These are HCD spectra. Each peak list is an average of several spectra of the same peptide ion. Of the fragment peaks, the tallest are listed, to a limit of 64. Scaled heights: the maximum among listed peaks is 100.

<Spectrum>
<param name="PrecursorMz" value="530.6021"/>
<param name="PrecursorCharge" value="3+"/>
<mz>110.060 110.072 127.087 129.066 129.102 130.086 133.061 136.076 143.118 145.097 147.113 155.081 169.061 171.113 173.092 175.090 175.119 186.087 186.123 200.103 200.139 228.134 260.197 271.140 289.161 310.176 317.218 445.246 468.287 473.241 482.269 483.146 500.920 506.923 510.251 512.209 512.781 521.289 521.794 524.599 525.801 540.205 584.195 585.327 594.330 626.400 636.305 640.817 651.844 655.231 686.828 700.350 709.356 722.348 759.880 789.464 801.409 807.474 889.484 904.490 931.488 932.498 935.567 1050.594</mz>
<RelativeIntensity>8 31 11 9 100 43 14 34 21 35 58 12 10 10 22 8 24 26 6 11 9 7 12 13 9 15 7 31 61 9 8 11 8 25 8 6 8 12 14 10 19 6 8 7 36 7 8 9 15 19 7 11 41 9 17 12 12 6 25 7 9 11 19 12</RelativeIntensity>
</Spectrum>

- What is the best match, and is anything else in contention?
  ATDDHN[Deamidated]KRVELYK (prob. 99%)

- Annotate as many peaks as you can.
  110.072 is imm(H); 129.102 is y1-H2O; 130.086 is y1-NH3; 136.076 is imm(Y); 145.097 is a2; 147.113 is y1; 155.081 is b2-H2O; 173.092 is b2; 310.176 is y2; 468.287 is y7²⁺; 473.241 is y11³⁺; 483.146 is int(DDHN[Deamidated]); 506.923 is y12³⁺; 512.209 is a5; 524.599 is prec-H2O³⁺; 525.801 is y8²⁺; 540.205 is b5; 585.327 is y9-H2O²⁺; 594.330 is y9²⁺; 640.817 is b11²⁺; 651.844 is y10²⁺; 655.231 is b6; 700.350 is y11-H2O²⁺; 709.356 is y11²⁺; 722.348 is b12²⁺; 759.880 is y12²⁺; 789.464 is y6-H2O; 807.474 is y6; 935.567 is y7; 1050.594 is y8